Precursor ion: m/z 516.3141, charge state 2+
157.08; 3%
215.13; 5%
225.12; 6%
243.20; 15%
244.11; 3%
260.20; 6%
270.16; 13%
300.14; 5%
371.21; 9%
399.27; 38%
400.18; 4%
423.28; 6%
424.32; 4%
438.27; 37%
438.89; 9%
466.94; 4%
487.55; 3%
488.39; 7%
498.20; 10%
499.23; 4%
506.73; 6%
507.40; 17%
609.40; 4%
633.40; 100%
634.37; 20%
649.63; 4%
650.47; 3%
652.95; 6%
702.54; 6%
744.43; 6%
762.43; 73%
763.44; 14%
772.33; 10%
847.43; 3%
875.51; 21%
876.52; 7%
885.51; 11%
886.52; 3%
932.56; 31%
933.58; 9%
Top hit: VGIEPLYIK, very strong, 99%
Mods: none | Molecular formula: C50H82N10O13 | Matched intensity: 83% | Cleavages seen: 7 of 8 | Order taken from the database: P5-L6
Peak annotations: b2 157.08, y2-NH3 243.20, y2 260.20, b3 270.16, a4 371.21, b4 399.27, b4 isotope 400.18, y3 423.28, y7^2+ 438.27, y8^2+ 466.94, p-H2O^2+ 507.40, b6 609.40, y5 633.40, y5 isotope 634.37, y6 762.43, y6 isotope 763.44, b7 772.33, y7 875.51, y7 isotope 876.52, b8 885.51, b8 isotope 886.52, y8 932.56, y8 isotope 933.58

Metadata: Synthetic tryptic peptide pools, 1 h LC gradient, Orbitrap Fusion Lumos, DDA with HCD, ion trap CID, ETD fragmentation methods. Experimental condition: run type: standard; material: synthetic tryptic peptide pool. Precursor fragmentation: CID. Low-resolution MS/MS; allow 0.5 m/z on fragment masses. These are synthetic peptides, not a digest.